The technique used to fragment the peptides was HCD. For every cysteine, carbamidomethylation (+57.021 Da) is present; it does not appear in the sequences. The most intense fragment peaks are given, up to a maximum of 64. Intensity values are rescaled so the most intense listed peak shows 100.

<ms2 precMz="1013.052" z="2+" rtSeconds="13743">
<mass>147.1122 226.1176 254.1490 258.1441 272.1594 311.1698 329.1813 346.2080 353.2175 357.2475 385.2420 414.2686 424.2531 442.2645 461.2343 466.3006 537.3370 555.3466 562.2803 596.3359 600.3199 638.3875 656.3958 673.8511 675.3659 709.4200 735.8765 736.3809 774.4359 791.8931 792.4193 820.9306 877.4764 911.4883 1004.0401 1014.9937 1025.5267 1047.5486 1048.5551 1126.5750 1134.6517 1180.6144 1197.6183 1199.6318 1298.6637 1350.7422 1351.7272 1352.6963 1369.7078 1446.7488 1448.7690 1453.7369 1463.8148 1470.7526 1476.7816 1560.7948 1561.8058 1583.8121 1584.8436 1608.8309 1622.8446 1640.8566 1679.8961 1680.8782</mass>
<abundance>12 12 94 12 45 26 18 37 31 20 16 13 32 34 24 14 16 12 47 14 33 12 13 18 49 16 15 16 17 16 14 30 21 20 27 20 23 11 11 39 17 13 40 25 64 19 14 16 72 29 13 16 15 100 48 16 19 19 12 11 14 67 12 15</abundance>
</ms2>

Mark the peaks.
147.11 -> y1 | 346.21 -> y3 | 461.23 -> y4 | 562.28 -> y5 | 675.37 -> y6 | 774.44 -> y7 | 911.49 -> y8 | 1025.53 -> y9 | 1126.58 -> y10 | 1197.62 -> y11 | 1298.66 -> y12 | 1369.71 -> y13 | 1470.75 -> y14 | 735.88 -> y14^2 | 1583.81 -> y15 | 792.42 -> y15^2 | 1640.86 -> y16 | 820.93 -> y16^2 | 877.48 -> y17^2 | 272.16 -> b3 | 385.24 -> b4 | 442.26 -> b5 | 555.35 -> b6 | 656.40 -> b7 | 1350.74 -> b14 | 1463.81 -> b15 | 1679.90 -> b17 | 258.14 -> y2-NH3 | 329.18 -> y3-NH3 | 1453.74 -> y14-NH3 | 1622.84 -> y16-H2O | 254.15 -> b3-H2O | 424.25 -> b5-H2O | 537.34 -> b6-H2O | 638.39 -> b7-H2O | 709.42 -> b8-H2O | 357.25 -> a4 | 414.27 -> a5 | 1004.04 -> parent-H2O^2 | 736.38 -> y14^2+i

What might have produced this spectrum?
ASLIGLTATATNHVLTDAQK
Probability correct: 99%
Alternative assignments: none in contention

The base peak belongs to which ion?
m/z 1470.7526: y14, the last 14 residues (TATATNHVLTDAQK), charge 1+.

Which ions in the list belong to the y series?
y1, y3, y4, y5, y6, y7, y8, y9, y10, y11, y12, y13, y14, y15, y16 and y17.

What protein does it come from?
ATP-dependent DNA helicase Q1 (RECQL, P46063), residues 248 to 267.

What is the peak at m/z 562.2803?
mz=562.2803; ion=y5; description=the last 5 residues (TDAQK), charge 1+